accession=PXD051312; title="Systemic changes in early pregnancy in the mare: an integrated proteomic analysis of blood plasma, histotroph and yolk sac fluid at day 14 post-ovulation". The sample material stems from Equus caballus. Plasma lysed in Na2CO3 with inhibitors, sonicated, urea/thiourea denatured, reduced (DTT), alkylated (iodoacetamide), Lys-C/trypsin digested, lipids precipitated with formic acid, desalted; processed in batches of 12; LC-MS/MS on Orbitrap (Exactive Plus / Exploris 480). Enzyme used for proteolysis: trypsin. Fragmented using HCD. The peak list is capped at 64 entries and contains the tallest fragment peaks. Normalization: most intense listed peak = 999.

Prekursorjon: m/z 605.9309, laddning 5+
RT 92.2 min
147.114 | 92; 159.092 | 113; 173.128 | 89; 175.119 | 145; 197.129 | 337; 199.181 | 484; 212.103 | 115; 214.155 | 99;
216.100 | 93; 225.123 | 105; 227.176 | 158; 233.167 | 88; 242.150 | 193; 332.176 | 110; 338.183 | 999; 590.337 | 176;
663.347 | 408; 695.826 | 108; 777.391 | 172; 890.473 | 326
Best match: ILQIENEGAIHREEIVYKLNPLDYR 0.90
Modifications: none; Chemical formula: C136H217N37O41; Error: +4.9 ppm; Cleavages seen: 6 of 24; Protein: C4a anaphylatoxin (LOC100059239, A0A9L0R7H5); Residues: 930-954; Residues the ladder does not order: Q3-K18, P21-D23
Explained peaks:
  175.119 y1
  338.183 y2
  663.347 y5
  332.176 y5^2
  777.391 y6
  890.473 y7
  227.176 b2
  199.181 a2
  212.103 NP internal
  214.155 LQ-CO internal
  242.150 LQ internal